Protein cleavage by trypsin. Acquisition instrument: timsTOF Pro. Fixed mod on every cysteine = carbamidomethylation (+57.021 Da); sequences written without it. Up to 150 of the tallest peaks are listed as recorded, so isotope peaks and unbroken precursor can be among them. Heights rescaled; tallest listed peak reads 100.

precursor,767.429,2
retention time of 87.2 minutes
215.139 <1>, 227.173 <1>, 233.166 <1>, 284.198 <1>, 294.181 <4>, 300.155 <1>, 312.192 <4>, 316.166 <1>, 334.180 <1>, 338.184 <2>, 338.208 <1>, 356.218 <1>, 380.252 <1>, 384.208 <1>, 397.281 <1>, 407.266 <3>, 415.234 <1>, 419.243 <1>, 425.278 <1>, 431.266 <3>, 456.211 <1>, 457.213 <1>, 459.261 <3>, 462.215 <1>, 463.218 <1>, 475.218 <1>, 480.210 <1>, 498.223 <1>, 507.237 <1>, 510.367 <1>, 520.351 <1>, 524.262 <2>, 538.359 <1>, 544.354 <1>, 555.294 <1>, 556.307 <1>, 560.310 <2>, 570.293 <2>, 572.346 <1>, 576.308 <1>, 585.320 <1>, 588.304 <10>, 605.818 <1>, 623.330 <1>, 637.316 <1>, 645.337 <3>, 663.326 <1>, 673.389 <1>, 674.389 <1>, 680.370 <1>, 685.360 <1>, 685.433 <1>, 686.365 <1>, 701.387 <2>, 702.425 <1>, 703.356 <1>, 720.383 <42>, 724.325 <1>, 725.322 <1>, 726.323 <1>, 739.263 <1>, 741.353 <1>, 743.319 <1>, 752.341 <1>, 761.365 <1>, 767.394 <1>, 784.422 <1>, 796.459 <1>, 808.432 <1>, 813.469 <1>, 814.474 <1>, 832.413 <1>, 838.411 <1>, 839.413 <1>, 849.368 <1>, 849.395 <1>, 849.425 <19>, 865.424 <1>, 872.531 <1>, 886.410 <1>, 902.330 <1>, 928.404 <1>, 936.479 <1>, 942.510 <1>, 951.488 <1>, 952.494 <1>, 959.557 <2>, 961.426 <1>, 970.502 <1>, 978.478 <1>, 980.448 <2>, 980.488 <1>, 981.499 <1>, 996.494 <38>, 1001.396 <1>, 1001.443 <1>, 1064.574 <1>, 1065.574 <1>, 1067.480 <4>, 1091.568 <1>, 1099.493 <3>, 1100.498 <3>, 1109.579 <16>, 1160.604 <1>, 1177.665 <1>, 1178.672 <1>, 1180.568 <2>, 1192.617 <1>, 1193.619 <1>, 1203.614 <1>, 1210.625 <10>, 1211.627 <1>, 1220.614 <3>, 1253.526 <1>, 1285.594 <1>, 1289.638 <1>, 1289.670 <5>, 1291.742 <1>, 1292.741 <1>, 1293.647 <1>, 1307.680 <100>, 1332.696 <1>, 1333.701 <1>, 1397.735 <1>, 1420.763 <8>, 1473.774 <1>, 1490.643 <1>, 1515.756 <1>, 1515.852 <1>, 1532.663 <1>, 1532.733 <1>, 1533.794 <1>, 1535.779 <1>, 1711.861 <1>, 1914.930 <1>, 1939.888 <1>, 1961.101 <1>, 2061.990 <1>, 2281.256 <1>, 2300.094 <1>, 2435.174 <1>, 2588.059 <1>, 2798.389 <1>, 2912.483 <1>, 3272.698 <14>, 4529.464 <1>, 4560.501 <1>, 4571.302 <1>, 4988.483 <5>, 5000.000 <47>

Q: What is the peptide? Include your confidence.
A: ILPTLFEPVWYR
Certainty: firm, 99%

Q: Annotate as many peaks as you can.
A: 215.139 internal TL | 227.173 b2 | 294.181 internal LPT-H2O | 312.192 internal LPT | 338.184 y2 | 397.281 a4 | 407.266 b4-H2O | 425.278 b4 | 459.261 internal PTLF | 507.237 y3-NH3 | 510.367 a5 | 520.351 b5-H2O | 524.262 y3 | 538.359 b5 | 555.294 y8(2+) | 588.304 internal PTLFE | 605.818 y9(2+) | 623.330 y4 | 645.337 y10-H2O(2+) | 685.360 internal PTLFEP | 685.433 b6 | 686.365 internal PTLFEP+i | 703.356 y5-NH3 | 720.383 y5 | 796.459 b7-H2O | 849.425 y6 | 978.478 y7-H2O | 996.494 y7 | 1091.568 y8-H2O | 1109.579 y8 | 1192.617 y9-H2O | 1193.619 y9-H2O+i | 1210.625 y9 | 1211.627 y9+i | 1289.670 y10-H2O | 1307.680 y10 | 1420.763 y11

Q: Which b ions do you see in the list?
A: b2, b4, b5 and b6.